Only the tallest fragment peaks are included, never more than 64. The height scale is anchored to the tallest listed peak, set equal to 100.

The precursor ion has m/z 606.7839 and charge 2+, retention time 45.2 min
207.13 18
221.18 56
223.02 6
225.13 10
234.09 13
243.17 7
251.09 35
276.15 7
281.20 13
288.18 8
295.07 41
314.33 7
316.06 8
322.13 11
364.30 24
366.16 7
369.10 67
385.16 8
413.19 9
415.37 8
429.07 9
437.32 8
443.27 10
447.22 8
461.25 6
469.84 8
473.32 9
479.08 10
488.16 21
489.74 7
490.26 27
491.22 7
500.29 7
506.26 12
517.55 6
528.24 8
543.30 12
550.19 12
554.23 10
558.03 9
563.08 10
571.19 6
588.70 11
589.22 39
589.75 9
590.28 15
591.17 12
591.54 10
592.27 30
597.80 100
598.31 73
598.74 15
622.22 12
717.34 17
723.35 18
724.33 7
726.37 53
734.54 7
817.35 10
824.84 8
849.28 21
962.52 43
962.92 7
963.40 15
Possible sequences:
1. LHIDEDSPMR	near certain
Error: -6.0 ppm
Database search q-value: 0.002
Order not shown by the fragments: L1-H2, E5-D6, S7-R10
Identified fragments:
- 223.02: a2
- 251.09: b2
- 288.18: y2-H2O
- 364.30: b3
- 385.16: y3-H2O
- 461.25: b4-H2O
- 479.08: b4
- 490.26: y4
- 491.22: y4 iso1
- 597.80: prec-H2O^2
- 717.34: y6-NH3
- 723.35: b6
- 724.33: b6 iso1
- 849.28: y7
- 962.52: y8

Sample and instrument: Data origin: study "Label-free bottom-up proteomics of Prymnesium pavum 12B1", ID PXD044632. Sampled organism(s): Prymnesium parvum. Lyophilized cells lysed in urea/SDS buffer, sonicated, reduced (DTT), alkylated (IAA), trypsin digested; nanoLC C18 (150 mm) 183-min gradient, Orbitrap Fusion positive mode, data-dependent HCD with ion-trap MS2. Recorded for this sample: strain: 12B1; material: lyophilized cell pellet; extract: tryptic peptides (urea/SDS lysate). Enzymatic digestion was performed using trypsin. Fragmentation was carried out by CID, with Orbitrap Fusion as the instrument. The fragment scans are low resolution (about ±0.5 m/z).